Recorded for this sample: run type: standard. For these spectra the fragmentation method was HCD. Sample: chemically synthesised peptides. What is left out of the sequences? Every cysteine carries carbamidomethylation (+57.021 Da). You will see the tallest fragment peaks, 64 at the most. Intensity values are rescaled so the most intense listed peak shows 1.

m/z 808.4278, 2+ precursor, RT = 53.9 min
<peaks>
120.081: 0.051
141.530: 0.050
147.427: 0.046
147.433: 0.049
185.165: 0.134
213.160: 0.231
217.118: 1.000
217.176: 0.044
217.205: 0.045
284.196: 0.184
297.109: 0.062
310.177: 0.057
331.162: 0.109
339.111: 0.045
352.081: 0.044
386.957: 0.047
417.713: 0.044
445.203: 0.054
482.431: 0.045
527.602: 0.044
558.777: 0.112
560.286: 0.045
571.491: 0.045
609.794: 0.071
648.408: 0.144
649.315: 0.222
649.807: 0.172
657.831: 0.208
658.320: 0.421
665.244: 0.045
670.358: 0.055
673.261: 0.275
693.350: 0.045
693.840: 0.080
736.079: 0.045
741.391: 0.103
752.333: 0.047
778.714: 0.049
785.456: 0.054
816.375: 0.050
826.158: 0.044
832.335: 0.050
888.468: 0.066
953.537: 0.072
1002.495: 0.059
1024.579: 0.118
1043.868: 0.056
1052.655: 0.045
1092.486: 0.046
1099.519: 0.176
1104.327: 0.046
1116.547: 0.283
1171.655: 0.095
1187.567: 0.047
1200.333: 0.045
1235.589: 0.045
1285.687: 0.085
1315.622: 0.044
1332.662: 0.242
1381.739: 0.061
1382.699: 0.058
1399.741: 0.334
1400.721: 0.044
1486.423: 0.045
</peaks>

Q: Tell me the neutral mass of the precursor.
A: 1614.841 Da, found by subtracting 1.00728 from the m/z and multiplying the difference by 2.

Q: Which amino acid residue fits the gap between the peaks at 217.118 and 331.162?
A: The step is 114.044; asparagine (N) has residue mass 114.043 and matches it.

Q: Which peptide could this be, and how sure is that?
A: {"VIAPPGLGTFAFNNPT": "confident"}

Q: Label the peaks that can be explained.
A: 217.118 y2+, 331.162 y3+, 445.203 y4+, 1235.589 y12+, 1332.662 y13+, 213.160 b2+, 284.196 b3+, 648.408 b7+, 953.537 b10+, 1024.579 b11+, 1171.655 b12+, 1285.687 b13+, 1399.741 b14+, 1315.622 y13-NH3+, 1381.739 b14-H2O+, 1382.699 b14-NH3+, 185.165 a2+, 120.081 F immonium

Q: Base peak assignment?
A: It is y2+ at m/z 217.118: the last 2 residues (PT), charge 1+.

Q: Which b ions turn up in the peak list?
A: b2, b3, b7, b10, b11, b12, b13 and b14.

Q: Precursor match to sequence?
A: Theoretical m/z 808.4276; mass error +0.3 ppm.